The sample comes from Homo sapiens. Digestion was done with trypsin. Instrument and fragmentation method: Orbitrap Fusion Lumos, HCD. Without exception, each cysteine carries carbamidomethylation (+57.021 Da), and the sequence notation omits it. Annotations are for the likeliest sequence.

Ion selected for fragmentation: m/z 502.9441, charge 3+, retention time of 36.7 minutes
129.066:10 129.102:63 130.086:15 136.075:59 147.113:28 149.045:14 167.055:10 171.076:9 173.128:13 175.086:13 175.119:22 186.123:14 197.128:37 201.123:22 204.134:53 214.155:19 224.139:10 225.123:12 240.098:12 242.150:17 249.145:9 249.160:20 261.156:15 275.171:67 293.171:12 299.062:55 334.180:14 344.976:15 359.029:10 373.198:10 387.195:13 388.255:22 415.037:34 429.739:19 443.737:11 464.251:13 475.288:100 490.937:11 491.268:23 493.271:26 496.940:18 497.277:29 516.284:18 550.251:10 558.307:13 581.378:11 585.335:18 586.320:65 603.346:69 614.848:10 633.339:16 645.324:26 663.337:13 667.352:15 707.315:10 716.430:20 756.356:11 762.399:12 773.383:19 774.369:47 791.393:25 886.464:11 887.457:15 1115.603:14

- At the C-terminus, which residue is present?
  Lysine, K.

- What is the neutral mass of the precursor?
  Using (m/z − 1.00728) × 3, the mass is 1505.810 Da.

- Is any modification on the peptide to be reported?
  No modifications to list.

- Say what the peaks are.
  147.113 (y1) | 204.134 (y2) | 275.171 (y3) | 388.255 (y4) | 475.288 (y5) | 603.346 (y6) | 716.430 (y7) | 633.339 (y11(2+)) | 242.150 (b2) | 791.393 (b6) | 129.102 (y1-H2O) | 130.086 (y1-NH3) | 186.123 (y2-H2O) | 585.335 (y6-H2O) | 586.320 (y6-NH3) | 293.171 (y6-H2O(2+)) | 224.139 (b2-H2O) | 225.123 (b2-NH3) | 516.284 (b4-NH3) | 645.324 (b5-NH3) | 773.383 (b6-H2O) | 774.369 (b6-NH3) | 387.195 (b6-H2O(2+)) | 886.464 (b7-H2O) | 887.457 (b7-NH3) | 443.737 (b7-H2O(2+)) | 214.155 (a2) | 496.940 (precursor-H2O(3+)) | 129.066 (int AG) | 173.128 (int SL-CO) | 201.123 (int SL) | 550.251 (int KYEE) | 136.075 (Imm-Y) | 497.277 (precursor-H2O(3+) isotope)

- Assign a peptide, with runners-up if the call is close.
  QIKYEELQSLAGK [99%]

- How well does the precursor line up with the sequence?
  The computed m/z is 502.9436; the error is therefore +1.0 ppm.

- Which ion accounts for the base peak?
  Identity of m/z 475.288: y5 - the last 5 residues (SLAGK), charge 1+.